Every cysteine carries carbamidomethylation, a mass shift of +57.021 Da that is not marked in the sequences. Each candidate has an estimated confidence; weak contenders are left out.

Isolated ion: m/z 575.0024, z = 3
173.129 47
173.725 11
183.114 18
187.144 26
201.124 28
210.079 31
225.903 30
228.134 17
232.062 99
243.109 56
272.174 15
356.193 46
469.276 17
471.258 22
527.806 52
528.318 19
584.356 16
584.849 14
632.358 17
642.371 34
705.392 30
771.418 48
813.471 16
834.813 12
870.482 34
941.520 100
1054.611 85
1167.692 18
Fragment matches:
272.174	y2
528.318	y4
642.371	y5
771.418	y6
870.482	y7
941.520	y8
471.258	y8^2
1054.611	y9
527.806	y9^2
1167.692	y10
584.356	y10^2
705.392	y12^2
201.124	b2
183.114	b2-H2O
173.129	a2
228.134	internal IN
243.109	internal NQ
356.193	internal INQ
469.276	internal INQI
Sequence: VTINQIIAVENQKPR
Reliability: 99%
PTMs: none; Chemical formula: C75H131N23O23; Calculated monoisotopic mass: 1721.9788 Da; Precursor error: +3.8 ppm; Intensity explained: 73%; Bonds covered: 10 of 14; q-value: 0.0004; Measured neutral mass: 1721.985 Da

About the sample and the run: The enzyme used for digestion was trypsin. Mass spectrometer Q Exactive HF, fragmentation HCD.